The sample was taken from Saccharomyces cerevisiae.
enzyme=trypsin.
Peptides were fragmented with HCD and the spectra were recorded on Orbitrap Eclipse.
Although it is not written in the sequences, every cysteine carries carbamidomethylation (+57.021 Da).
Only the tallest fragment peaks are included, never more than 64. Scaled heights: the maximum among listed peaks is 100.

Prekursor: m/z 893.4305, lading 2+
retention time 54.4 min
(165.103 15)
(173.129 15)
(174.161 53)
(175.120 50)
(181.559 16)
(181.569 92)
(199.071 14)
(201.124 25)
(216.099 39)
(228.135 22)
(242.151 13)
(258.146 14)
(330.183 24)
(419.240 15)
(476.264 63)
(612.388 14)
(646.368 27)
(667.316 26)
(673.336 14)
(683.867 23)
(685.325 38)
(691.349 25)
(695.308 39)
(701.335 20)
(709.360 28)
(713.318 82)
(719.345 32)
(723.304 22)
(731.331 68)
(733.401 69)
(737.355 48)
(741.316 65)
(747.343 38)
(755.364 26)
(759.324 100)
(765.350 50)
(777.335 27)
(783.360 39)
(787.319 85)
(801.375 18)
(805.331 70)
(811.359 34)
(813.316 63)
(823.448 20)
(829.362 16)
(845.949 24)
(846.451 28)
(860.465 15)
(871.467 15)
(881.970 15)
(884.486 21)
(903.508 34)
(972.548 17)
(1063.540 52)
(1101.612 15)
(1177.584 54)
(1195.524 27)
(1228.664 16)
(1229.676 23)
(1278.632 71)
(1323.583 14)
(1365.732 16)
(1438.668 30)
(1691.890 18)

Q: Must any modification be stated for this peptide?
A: Yes, it bears acetylation on K8 and acetylation on K10.

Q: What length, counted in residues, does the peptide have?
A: Length: 14 residues.

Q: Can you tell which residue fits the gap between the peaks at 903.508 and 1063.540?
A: They sit 160.032 apart, and that matches cysteine (C) with carbamidomethylation (residue mass 160.031).

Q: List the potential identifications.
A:
- ISFCTNCK[Acetyl]SK[Acetyl]GPFR, fairly high, 90%

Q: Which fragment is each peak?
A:
mz,ion
173.129,a2+
175.120,y1+
201.124,b2+
330.183,b3-H2O+
419.240,y3+
476.264,y4+
646.368,y5+
733.401,y6+
903.508,y7+
1063.540,y8+
1177.584,y9+
1278.632,y10+
1438.668,y11+

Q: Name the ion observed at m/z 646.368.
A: m/z 646.368 is y5+: the last 5 residues (KGPFR), charge 1+.

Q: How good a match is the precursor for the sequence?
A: Expected m/z 893.4242; deviation +7.1 ppm.

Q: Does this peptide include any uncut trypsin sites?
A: Missed sites: 0.

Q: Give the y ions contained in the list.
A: y1, y3, y4, y5, y6, y7, y8, y9, y10 and y11.